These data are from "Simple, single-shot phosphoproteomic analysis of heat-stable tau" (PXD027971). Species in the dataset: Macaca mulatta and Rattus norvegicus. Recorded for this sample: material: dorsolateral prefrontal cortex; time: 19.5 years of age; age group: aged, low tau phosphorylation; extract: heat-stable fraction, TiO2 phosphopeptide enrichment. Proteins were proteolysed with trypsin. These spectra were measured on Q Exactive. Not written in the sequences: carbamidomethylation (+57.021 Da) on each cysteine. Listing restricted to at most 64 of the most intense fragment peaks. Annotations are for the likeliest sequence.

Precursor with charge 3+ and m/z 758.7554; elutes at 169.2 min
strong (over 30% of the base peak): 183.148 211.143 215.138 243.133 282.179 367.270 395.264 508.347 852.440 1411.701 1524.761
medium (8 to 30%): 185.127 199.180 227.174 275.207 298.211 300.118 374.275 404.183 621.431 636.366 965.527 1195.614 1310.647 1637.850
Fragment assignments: 275.21 y2; 374.28 y3; 636.37 y5; 852.44 y7; 965.53 y8; 1195.61 y10; 1310.65 y11; 1411.70 y12; 1524.76 y13; 1637.85 y14; 243.13 b2; 215.14 a2; 183.15 internal-PI-CO; 185.13 internal-IA; 199.18 internal-II-CO; 211.14 internal-PI; 227.17 internal-II; 282.18 internal-PIA; 298.21 internal-IAI; 395.26 internal-PIAI; 508.35 internal-PIAII; 621.43 internal-PIAIII
Candidate: IEPIAIIITDTEISEFDVKK
Confidence: high
Formula: C104H172N22O34 | Theoretical neutral mass: 2273.2406 Da | Precursor error: +1.6 ppm | Matched intensity: 94% | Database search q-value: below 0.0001 | Measured neutral mass: 2273.244 Da | Residues the ladder does not order: I1-E2, P3-I6, T11-E12, S14-E15, F16-D17